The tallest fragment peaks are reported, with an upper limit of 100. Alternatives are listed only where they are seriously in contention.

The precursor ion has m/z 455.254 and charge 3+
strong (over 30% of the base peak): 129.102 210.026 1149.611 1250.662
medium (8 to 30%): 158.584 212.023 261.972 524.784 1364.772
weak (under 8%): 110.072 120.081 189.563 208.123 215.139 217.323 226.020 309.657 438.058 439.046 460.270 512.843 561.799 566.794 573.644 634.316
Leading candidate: ITTEAFNQRRK (90%)
Modifications: none
Chemical formula: C58H98N20O18
Matched intensity: 63%
Bonds covered: 4 of 10
Protein: Ribosomal RNA small subunit methyltransferase A (rsmA, Q8XA14)
Position in protein: 213-223
Organism: Escherichia coli
Measured neutral mass: 1362.740 Da
Order taken from the database: A5-K11
Peaks accounted for: 460.27 is y7^2, 524.78 is y8^2, 1149.61 is y9, 1250.66 is y10, 215.14 is b2, 129.10 is y1-18, 566.79 is y9-17^2, 120.08 is imm(F)

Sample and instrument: Organism(s): Escherichia coli. Cleavage enzyme: trypsin. Spectra from Q Exactive Plus. Fragments with a clear isotope pattern were recalculated as singly charged ions.